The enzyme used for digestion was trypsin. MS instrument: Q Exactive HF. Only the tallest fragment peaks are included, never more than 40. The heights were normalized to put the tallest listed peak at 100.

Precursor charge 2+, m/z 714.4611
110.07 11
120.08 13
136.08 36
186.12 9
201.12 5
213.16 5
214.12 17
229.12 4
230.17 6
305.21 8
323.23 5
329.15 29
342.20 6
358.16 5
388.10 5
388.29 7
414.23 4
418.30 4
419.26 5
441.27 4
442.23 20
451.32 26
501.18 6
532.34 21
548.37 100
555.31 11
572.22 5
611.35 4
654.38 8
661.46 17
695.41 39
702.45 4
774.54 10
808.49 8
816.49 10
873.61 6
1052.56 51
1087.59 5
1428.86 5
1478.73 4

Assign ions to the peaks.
[(451.32, "y1"), (548.37, "y2"), (661.46, "y3"), (774.54, "y4"), (873.61, "y5"), (214.12, "b2"), (329.15, "b3"), (442.23, "b4"), (555.31, "b5"), (654.38, "b6"), (186.12, "a2"), (414.23, "a4"), (201.12, "int(DI-CO)"), (213.16, "int(IV)"), (229.12, "int(DI)"), (342.20, "int(DII)"), (441.27, "int(VDII)"), (305.21, "intact tag")]

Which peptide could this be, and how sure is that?
NVDIIVLLPK[TMTpro]
Probability: 99%
Also possible: none

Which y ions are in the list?
y1, y2, y3, y4 and y5.

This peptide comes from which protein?
Threonine synthase-like 2 (Thnsl2, Q5M7T9), residues 158 to 167.